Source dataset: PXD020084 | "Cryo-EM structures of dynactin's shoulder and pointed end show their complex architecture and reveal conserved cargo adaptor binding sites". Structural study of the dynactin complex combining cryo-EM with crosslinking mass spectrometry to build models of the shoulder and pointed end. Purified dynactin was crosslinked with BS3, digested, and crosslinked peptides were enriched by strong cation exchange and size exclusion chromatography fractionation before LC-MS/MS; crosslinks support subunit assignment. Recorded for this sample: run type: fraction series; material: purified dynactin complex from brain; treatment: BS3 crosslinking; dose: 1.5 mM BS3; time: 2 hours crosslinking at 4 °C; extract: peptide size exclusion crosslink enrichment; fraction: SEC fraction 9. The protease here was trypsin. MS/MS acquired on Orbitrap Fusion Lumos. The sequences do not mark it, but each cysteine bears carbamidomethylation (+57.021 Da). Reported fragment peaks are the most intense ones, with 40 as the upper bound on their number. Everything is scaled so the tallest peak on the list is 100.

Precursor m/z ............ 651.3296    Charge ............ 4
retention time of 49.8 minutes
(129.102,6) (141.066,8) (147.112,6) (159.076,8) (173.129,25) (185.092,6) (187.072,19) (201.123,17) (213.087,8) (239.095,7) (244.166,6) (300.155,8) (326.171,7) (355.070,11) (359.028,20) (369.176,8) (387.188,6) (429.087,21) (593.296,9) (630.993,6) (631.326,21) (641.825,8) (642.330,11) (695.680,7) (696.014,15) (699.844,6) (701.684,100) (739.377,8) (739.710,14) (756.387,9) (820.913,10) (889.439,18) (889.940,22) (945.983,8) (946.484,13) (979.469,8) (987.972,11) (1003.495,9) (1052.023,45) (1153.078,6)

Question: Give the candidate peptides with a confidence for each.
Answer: ADLSIPDLHEIVTEELEERHEK - high, 99%

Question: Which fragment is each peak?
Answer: y17^3+ at 701.68, y17^2+ at 1052.02, internal-LS-CO at 173.13, y14^2+ M+1 at 889.94, b2 at 187.07, y14^2+ at 889.44, internal-LS at 201.12, y18^3+ M+1 at 739.71, y15^2+ M+1 at 946.48, y13^2+ at 820.91, y16^2+ at 1003.50, y14^3+ at 593.30, y12^2+ at 756.39, internal-PD at 213.09, a2 at 159.08, y15^2+ at 945.98, b4-H2O at 369.18, b3 at 300.16, y18^3+ at 739.38, internal-IPD at 326.17, b4 at 387.19, internal-PD-CO at 185.09, y11^2+ at 699.84, y1-H2O at 129.10, y15^3+ at 630.99, y1 at 147.11

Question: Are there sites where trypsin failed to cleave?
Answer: 1, after R19.

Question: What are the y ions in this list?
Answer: y1, y11, y12, y13, y14, y15, y16, y17 and y18.

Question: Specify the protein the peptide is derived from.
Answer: Ral GTPase-activating protein subunit beta (RALGAPB, Q86X10), residues 1040 to 1061.